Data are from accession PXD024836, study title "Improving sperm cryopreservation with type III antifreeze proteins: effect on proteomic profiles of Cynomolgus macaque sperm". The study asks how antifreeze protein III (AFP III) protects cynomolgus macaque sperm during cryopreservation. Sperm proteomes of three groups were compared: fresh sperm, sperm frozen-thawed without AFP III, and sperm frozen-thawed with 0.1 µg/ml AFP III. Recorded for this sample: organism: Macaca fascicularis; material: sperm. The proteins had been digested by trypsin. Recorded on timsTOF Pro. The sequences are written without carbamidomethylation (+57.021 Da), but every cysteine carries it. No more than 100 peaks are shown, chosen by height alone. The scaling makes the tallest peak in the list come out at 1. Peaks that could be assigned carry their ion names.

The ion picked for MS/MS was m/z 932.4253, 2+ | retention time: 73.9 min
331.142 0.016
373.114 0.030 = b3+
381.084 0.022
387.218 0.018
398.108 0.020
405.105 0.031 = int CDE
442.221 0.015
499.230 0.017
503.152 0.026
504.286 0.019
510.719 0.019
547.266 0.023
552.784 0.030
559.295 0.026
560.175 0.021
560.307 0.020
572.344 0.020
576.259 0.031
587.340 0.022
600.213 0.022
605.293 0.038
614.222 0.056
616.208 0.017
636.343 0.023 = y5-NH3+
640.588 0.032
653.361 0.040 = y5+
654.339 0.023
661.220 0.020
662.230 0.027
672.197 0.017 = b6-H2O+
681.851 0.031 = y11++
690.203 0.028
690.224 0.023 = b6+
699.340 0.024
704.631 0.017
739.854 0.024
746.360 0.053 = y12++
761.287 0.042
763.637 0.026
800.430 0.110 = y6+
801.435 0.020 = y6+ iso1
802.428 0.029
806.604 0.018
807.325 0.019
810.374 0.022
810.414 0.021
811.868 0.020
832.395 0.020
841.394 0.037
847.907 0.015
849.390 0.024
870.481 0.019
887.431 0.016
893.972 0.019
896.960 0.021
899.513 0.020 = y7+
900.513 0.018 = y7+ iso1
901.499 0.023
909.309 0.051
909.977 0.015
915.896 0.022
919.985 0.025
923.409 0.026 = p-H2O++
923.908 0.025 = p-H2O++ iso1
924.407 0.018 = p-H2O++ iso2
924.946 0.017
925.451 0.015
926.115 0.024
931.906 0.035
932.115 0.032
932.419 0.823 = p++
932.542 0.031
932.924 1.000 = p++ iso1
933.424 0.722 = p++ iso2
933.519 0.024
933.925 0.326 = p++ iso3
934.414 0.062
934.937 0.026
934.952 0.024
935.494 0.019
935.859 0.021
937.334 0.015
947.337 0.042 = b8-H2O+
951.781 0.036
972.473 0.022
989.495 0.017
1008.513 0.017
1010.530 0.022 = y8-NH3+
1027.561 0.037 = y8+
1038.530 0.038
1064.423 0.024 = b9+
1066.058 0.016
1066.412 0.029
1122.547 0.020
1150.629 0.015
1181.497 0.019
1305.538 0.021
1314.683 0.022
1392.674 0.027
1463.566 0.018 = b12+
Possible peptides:
* PCDEGMFQVFHDLLR, probability 99%
Mass error: -4.5 ppm | Intensity explained: 65% | Cleavages seen: 8 of 14 | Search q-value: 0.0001 | Observed mass: 1862.836 Da | Stretches of unproven order: P1-D3, G5-M6, H11-D12, L13-R15